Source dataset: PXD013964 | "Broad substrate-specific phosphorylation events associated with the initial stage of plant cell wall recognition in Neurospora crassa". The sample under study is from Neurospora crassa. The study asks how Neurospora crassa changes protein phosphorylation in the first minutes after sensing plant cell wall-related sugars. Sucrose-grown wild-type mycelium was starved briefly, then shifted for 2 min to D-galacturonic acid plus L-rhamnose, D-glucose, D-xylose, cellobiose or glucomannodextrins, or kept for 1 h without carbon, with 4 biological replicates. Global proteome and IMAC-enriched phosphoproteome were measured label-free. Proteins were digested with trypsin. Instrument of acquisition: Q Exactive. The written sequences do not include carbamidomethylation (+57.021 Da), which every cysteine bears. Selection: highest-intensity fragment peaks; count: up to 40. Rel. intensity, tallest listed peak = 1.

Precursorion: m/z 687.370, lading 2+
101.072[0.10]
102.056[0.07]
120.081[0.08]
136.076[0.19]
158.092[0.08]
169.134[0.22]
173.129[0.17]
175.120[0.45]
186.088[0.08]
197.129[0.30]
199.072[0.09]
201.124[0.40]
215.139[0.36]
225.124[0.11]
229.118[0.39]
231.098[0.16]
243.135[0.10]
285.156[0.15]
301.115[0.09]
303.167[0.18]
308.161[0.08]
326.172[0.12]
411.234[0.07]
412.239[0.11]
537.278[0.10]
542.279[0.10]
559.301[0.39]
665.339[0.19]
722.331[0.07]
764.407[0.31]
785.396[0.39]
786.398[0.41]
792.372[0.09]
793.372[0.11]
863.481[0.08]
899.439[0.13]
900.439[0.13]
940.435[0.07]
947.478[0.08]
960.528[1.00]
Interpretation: LDGQPVVQTFNR
Estimated probability: 0.90
Mods: none | Protein: Dolichyl-diphosphooligosaccharide--protein glycosyltransferase subunit WBP1 (NCU00669, Q7SHY4) | Organism: Neurospora crassa | Order not fixed by the main ion series: L1-D2, G3-Q4, T9-N11
Ions assigned: 101.072 -> Q immonium, 120.081 -> F immonium, 158.092 -> y1-NH3, 175.120 -> y1, 201.124 -> a2, 229.118 -> b2, 301.115 -> internal DGQ, 537.278 -> y4, 665.339 -> y5, 764.407 -> y6, 863.481 -> y7, 960.528 -> y8